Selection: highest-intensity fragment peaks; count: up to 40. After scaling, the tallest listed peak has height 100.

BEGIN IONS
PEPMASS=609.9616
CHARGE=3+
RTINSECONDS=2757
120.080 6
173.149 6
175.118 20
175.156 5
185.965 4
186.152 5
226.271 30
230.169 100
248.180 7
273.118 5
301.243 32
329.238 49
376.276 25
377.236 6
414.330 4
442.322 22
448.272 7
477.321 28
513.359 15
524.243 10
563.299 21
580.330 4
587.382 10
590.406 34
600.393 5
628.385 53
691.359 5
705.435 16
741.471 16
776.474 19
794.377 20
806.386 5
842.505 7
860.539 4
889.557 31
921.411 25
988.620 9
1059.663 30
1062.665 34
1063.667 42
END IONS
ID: [TMT6plex]-FADQDDIGNVSFDR [0.99]
Modified residues: a TMT 6/10/11-plex tag on the N-terminus | Formula: C76[13C]4H119N20[15N]O28 | Monoisotopic mass: 1826.8638 Da | Precursor mass error: -0.5 ppm | Share of listed intensity explained: 30% | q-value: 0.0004 | Organism: Homo sapiens | Precursor neutral mass: 1826.863 Da | Order not shown by the fragments: G8-V10, S11-D13
Annotated peaks: 230.169 [tag ion], 921.411 [b6], 563.299 [b3], 794.377 [y7], 175.118 [y1], 524.243 [y4], 448.272 [b2], 377.236 [b1], 120.080 [immonium F], 273.118 [y2-NH3], 806.386 [b5], 691.359 [b4]

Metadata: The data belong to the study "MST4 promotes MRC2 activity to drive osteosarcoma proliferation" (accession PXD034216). Sample: Homo sapiens. Recorded for this sample: strain: SaOS-2; material: osteosarcoma cells; tmt mix: MST4 overexpression and empty vector control, three replicates each. For digestion, trypsin was used. Run on Orbitrap Fusion, fragmented with HCD.